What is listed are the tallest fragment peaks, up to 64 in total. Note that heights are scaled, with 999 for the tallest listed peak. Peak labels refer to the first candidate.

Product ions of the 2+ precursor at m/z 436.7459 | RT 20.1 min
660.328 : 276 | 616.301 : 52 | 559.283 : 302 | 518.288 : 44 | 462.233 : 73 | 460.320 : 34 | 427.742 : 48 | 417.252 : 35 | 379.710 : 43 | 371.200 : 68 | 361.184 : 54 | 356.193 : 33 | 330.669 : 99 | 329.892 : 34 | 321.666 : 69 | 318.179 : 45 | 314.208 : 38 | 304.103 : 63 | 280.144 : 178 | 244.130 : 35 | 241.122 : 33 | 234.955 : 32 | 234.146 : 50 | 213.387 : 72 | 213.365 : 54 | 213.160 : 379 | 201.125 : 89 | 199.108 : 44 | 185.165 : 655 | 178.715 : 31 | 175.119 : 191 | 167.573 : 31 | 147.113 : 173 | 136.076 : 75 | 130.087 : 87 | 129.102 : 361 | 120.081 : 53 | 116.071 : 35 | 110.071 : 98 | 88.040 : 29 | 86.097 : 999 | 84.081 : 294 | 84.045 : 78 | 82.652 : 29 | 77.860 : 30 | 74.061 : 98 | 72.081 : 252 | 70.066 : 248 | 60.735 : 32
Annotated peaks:
70.066 P immonium
72.081 V immonium
74.061 T immonium
84.045 E-H2O immonium
86.097 L/I immonium
175.119 y1
185.165 a2
199.108 internal TP
201.125 internal VT
213.160 b2
280.144 y5 2+
314.208 b3
321.666 y6-H2O 2+
330.669 y6 2+
361.184 y3
371.200 y7-H2O 2+
427.742 precursor-H2O 2+
462.233 y4
559.283 y5
660.328 y6
Rank 1: IVTPTGER
P(correct): 98%
Molecular formula: C37H65N11O13; Calculated monoisotopic mass: 871.4763 Da; Error: +1.0 ppm

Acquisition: Sample: Maribacter sp. MAR_2009_72. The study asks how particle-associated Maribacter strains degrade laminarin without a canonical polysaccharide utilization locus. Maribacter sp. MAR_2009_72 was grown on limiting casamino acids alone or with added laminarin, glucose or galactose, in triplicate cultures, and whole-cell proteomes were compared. Experimental condition: strain: MAR_2009_72 (DSM 29384); material: cells; medium: HaHa_100V with 0.3 g/L casamino acids; treatment: galactose; dose: 2 g/L; time: harvest at OD600 0.25. Digestion protease: trypsin. Peptides were fragmented with HCD and the spectra were recorded on Q Exactive HF.